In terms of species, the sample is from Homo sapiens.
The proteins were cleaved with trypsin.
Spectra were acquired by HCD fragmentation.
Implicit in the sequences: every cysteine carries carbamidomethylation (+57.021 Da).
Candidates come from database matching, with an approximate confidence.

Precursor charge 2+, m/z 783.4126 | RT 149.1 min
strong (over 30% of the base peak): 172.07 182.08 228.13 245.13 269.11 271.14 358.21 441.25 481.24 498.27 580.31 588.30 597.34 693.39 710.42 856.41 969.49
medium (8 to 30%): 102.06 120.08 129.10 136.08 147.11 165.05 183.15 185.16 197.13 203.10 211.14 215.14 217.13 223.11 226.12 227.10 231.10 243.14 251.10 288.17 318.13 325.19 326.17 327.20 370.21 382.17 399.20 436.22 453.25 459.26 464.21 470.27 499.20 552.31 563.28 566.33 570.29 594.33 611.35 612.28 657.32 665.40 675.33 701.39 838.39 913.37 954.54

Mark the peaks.
856.41 y(7); 358.21 IPF internal; 245.13 PF internal; 269.11 y(2); 271.14 b(3); 580.31 b(6)-17; 172.07 b(2); 481.24 b(5)-17; 182.08 y(1); 498.27 b(5); 597.34 b(6); 228.13 VQ internal; 969.49 y(8); 588.30 PFLTE internal; 441.25 NVQV internal; 693.39 b(7)-17; 710.42 b(7); 459.26 PFLT internal; 231.10 TE internal; 675.33 PFLTES internal; 136.08 imm(Y); 327.20 VQV internal; 217.13 PF-28 internal; 399.20 b(4); 838.39 y(7)-18; 382.17 b(4)-17; 120.08 imm(F); 318.13 TES internal; 211.14 IP internal; 197.13 LT-18 internal; 612.28 y(5); 183.15 IP-28 internal; 251.10 y(2)-18; 243.14 a(3); 102.06 imm(E); 499.20 y(4); 954.54 b(9); 470.27 a(5); 203.10 TE-28 internal; 215.14 LT internal

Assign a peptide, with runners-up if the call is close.
GNVQVVIPFLTESY
Conf.: almost certain

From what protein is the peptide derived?
Ubiquitin-like modifier-activating enzyme 1 (UBA1, P22314), residues 605 to 618.

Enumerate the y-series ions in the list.
y1, y2, y4, y5, y7 and y8.

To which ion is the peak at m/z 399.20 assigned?
The peak at m/z 399.20 belongs to b(4), i.e. the first 4 residues (GNVQ), charge 1+.